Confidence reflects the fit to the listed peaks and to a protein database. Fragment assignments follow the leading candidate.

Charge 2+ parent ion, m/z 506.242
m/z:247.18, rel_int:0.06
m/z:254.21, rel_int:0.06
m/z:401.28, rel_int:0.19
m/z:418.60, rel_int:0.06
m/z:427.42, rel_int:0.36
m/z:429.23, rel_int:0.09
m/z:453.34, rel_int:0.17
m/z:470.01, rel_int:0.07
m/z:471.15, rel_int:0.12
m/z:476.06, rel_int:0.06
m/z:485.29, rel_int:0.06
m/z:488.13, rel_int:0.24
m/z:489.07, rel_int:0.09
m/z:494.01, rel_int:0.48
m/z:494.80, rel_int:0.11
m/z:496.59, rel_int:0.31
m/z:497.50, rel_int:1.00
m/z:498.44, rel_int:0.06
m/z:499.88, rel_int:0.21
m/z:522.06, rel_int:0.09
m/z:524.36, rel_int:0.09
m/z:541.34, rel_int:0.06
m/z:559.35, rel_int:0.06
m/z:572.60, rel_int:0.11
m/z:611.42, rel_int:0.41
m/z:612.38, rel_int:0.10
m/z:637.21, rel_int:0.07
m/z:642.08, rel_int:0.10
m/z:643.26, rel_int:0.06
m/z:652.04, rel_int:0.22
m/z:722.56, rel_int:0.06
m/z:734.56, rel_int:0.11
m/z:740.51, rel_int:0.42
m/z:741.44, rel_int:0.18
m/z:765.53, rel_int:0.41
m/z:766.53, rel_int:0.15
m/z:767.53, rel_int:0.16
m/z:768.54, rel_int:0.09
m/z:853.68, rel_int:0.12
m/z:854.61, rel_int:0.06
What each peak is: 453.34 y(3)+ +YDR, 524.36 y(4)+ +A, 611.42 y(5)+ +S, 740.51 y(6)+ +E, 427.42 y(7)++ +I, 401.28 b(4)+, 559.35 b(6)+ +SA, 541.34 b(6)-H2O+, 497.50 prec-H2O++, 612.38 y(5)+ 13C, 741.44 y(6)+ 13C
Possible sequences:
  ASIESAYDR | firm, 99%
Modifications: none | Backbone bonds with an ion: 5 of 8 | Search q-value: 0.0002 | Protein match: Uncharacterized protein (SELMODRAFT_150177, D8RV11) | Organism: Selaginella moellendorffii | Measured neutral mass: 1010.469 Da

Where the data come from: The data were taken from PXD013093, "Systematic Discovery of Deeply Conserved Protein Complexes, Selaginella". The sample was obtained from Selaginella moellendorffii. Recorded for this sample: run type: fraction series; material: green tissue; extract: native protein extract, size exclusion chromatography; fraction: SEC fraction 04. The digestion used trypsin. Note that the instrument was Orbitrap Fusion Lumos. Fragment m/z values are accurate only to about 0.5.